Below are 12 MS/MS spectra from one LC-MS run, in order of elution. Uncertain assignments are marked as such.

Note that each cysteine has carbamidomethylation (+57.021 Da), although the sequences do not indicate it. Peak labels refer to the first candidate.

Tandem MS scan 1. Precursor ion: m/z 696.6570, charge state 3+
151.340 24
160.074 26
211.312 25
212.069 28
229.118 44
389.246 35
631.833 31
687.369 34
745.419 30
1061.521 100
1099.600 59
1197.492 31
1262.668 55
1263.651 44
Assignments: {"y3": 389.25, "y6": 745.42, "y9": 1061.52, "b2": 229.12}
Peptide call: IDNNNDNNISNDENINKK (60%); else other (40%)

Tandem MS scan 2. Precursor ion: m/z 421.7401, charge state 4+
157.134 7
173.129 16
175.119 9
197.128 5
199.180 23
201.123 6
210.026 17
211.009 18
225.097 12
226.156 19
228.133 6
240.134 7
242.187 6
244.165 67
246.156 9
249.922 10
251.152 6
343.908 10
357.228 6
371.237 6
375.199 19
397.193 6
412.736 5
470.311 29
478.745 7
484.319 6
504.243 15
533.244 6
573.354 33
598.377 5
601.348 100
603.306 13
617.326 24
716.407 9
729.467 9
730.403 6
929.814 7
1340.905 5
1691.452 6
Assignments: {"y1": 175.12, "y2": 246.16, "y3": 375.20, "y4": 504.24, "y5": 603.31, "b2": 242.19, "b4": 484.32, "y8-NH3++": 478.75}
Peptide call: IKELINQNKVEEAR (90%)
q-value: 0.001
Order not fixed by the main ion series: I1-K2, E3-L4, I5-K9

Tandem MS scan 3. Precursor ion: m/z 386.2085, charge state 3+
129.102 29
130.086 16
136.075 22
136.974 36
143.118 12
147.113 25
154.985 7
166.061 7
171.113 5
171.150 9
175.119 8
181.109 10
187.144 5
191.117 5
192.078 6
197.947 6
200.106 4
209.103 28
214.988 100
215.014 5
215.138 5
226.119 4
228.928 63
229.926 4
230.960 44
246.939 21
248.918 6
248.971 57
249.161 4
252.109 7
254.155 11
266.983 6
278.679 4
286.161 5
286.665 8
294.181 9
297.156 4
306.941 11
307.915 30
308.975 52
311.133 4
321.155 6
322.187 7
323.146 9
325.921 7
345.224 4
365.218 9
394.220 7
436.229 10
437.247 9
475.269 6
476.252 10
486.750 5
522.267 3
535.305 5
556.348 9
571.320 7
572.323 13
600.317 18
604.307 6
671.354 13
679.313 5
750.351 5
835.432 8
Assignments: {"y1": 147.11, "y2": 294.18, "y3": 365.22, "y7": 835.43, "y8++": 486.75, "y9++": 522.27, "b3": 322.19, "b4": 436.23, "b5": 535.31, "y1-H2O": 129.10, "y1-NH3": 130.09, "y4-H2O": 475.27, "y4-NH3": 476.25, "y5-H2O": 604.31}
Peptide call: IAHNVEQAFK (90%)
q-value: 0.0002
Order not fixed by the main ion series: E6-Q7

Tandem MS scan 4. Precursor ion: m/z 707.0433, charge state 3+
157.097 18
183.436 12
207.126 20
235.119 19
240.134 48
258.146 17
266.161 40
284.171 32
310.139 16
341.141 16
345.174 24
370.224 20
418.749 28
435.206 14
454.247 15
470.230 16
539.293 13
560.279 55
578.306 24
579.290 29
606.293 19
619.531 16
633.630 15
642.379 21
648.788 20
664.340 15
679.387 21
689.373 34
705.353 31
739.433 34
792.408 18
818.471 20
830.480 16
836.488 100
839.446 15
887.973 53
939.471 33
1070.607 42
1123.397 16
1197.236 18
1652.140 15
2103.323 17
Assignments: {"y6": 642.38, "y7": 739.43, "y7++": 370.22, "y8": 836.49, "y8++": 418.75, "y10": 1070.61, "y16++": 839.45, "y17++": 887.97, "b2": 258.15, "b3": 345.17, "b5": 539.29, "y8-H2O": 818.47, "b2-H2O": 240.13, "internal PH-CO": 207.13, "internal PH": 235.12, "internal PPD": 310.14, "internal PPDQPA": 606.29}
Peptide call: EKSPPDQPAVPHPPPSTPIK (90%)
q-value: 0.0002
Order not fixed by the main ion series: E1-K2, D6-V10, P11-H12, P15-K20

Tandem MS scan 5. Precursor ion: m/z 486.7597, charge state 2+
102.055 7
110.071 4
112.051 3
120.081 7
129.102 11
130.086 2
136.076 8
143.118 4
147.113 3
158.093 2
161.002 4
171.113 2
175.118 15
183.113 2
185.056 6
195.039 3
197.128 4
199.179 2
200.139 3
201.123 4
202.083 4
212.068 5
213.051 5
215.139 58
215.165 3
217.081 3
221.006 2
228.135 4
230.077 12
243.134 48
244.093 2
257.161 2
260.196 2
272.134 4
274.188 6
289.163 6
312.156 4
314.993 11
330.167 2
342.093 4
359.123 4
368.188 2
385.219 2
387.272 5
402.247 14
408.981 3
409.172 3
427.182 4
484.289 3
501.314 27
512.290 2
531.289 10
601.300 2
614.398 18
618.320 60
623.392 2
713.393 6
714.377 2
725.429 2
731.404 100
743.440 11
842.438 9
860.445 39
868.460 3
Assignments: {"y1": 175.12, "y2": 274.19, "y3": 387.27, "y4": 501.31, "y5": 614.40, "y6": 743.44, "b2": 230.08, "b3": 359.12, "y1-NH3": 158.09, "y2-NH3": 257.16, "y4-NH3": 484.29, "y6-H2O": 725.43, "b2-H2O": 212.07, "b2-NH3": 213.05, "b3-NH3": 342.09, "a2": 202.08, "immonium E": 102.06}
Peptide call: DNELNIVR (99%)
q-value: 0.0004
Order not fixed by the main ion series: D1-N2

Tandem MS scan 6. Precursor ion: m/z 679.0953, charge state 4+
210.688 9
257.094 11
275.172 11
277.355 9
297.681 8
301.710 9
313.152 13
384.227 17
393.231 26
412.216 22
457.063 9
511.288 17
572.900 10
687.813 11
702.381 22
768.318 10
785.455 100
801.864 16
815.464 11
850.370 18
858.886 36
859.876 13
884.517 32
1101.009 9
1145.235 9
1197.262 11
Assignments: {"y2": 275.17, "y7": 785.46, "y7++": 393.23, "y8": 884.52, "b12++": 687.81, "b14++": 801.86, "b15++": 858.89, "y7-H2O++": 384.23, "b15-NH3++": 850.37, "internal PTN": 313.15, "internal PTNVV": 511.29}
Peptide call: KKEEGMDNTINNNNNIVPTNVVQK (90%)
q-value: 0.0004
Order not fixed by the main ion series: K1-N12, P18-V22, Q23-K24

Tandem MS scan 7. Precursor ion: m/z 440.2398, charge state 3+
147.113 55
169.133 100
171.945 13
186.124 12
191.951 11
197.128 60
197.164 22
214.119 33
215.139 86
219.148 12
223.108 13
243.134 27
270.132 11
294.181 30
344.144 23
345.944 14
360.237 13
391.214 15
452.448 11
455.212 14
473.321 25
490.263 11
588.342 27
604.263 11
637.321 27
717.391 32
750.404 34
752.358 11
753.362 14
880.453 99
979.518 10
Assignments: {"y1": 147.11, "y3": 360.24, "y4": 473.32, "y5": 588.34, "y6": 717.39, "y7": 880.45, "y8": 979.52, "y8++": 490.26, "b2": 243.13, "a2": 215.14, "internal PV-CO": 169.13, "internal PV": 197.13, "internal PVYED": 604.26}
Peptide call: LEPVYEDLGRK (99%)
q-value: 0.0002
Order not fixed by the main ion series: L1-E2, G9-R10

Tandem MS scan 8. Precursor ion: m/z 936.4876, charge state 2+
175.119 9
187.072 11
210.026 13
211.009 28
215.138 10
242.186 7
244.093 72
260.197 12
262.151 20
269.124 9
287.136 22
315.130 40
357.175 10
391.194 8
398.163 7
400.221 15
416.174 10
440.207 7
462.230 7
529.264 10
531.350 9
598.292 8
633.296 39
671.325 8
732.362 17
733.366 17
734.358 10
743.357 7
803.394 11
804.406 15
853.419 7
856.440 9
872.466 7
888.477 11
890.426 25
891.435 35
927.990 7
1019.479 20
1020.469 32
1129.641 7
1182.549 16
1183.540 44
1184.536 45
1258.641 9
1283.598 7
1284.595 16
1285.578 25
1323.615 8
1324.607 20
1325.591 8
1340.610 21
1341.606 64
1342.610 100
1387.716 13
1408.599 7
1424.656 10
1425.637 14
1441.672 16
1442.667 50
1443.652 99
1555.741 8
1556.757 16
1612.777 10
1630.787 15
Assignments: {"y2": 260.20, "y5": 531.35, "y8": 888.48, "y12": 1387.72, "y14": 1630.79, "b2": 242.19, "b6": 743.36, "b7": 856.44, "b11++": 671.33, "b14": 1612.78, "b11-H2O": 1323.62, "b11-NH3": 1324.61}
Peptide call: KIDQEELQNNESALIK (99%)
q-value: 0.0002
Order not fixed by the main ion series: K1-I2, D3-Q4, N9-E11, S12-L14, I15-K16

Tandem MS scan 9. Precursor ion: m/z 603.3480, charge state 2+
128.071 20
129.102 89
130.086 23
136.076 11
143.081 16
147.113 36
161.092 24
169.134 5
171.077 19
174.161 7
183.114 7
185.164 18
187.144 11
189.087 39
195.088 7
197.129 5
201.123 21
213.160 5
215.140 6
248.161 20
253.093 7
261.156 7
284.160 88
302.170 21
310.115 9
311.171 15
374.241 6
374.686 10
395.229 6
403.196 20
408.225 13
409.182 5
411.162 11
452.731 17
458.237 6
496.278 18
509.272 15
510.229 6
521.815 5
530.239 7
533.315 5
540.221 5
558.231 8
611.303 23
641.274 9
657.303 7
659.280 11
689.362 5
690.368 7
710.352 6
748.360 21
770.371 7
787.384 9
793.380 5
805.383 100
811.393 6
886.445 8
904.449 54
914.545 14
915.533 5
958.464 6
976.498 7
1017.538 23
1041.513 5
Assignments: {"y1": 147.11, "y2": 261.16, "y3": 374.24, "y8": 914.55, "y9++": 521.82, "y1-H2O": 129.10, "y1-NH3": 130.09, "b7-NH3++": 408.23, "immonium Y": 136.08}
Peptide call: YKDVINVLNK (90%)
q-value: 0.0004
Order not fixed by the main ion series: D3-V7
Probably mixed in: STLVGHDTFTK/2 at m/z 603.31, with b2 189.09, y2 248.16, b3 302.17, y3 395.23, y4 496.28, y5 611.30, b7 710.35, y6 748.36, y7 805.38, b8 811.39, y8 904.45, b9 958.46, y9 1017.54

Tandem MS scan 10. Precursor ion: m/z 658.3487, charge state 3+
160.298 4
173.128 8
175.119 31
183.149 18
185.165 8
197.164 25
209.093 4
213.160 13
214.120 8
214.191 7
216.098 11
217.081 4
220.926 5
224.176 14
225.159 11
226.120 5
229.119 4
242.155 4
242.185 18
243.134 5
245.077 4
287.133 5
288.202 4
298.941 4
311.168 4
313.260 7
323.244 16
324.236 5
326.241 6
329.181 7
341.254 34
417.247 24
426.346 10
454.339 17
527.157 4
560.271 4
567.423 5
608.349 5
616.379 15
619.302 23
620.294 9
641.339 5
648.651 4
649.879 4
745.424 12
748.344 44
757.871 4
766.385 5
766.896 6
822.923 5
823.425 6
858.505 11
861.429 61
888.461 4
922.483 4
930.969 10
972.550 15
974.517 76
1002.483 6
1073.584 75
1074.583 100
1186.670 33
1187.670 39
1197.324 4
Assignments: {"y1": 175.12, "y2": 288.20, "y5": 616.38, "y6": 745.42, "y7": 858.51, "y8": 972.55, "y13++": 766.39, "y14++": 822.92, "b3": 329.18, "y13-NH3++": 757.87, "b3-H2O": 311.17, "a2": 173.13, "y14++ isotope": 823.43}
Peptide call: ISQLDSDNKNLENTLIR (90%)
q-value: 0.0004
Order not fixed by the main ion series: I1-Q3, D5-K9, N13-L15

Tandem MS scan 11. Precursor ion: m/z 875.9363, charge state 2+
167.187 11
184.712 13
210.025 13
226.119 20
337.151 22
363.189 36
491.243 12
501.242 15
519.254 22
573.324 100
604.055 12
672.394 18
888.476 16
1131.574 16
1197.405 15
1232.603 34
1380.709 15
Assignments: {"y3": 363.19, "y5": 573.32, "y6": 672.39, "y8": 888.48, "y10": 1131.57, "y11": 1232.60, "b4": 519.25, "b4-H2O": 501.24}
Peptide call: ENKFTGWTDVPLSEK (90%)
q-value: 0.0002
Order not fixed by the main ion series: E1-F4, G6-W7, T8-D9, P11-L12, S13-K15

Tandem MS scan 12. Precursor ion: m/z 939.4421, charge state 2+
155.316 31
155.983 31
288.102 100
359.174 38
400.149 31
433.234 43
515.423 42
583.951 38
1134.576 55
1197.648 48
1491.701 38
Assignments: {"y4": 433.23, "y10": 1134.58, "y13": 1491.70, "b2": 288.10, "a3": 359.17}
Peptide call: [Acetyl]-MNVEDITTEQLENATK (90%)
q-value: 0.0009
Order not fixed by the main ion series: M1-N2, E4-I6, T7-E12, N13-K16

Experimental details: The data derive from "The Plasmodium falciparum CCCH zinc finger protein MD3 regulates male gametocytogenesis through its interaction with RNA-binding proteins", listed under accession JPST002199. The study asks how the CCCH zinc finger protein MD3 controls male gametocyte development in Plasmodium falciparum. Proximity labelling (BioID) of MD3 in gametocytes, followed by mass spectrometry of the biotinylated proteins, was used to map its interaction network. Experimental condition: organism: Plasmodium falciparum. Protease used: trypsin. Fragmentation used: HCD.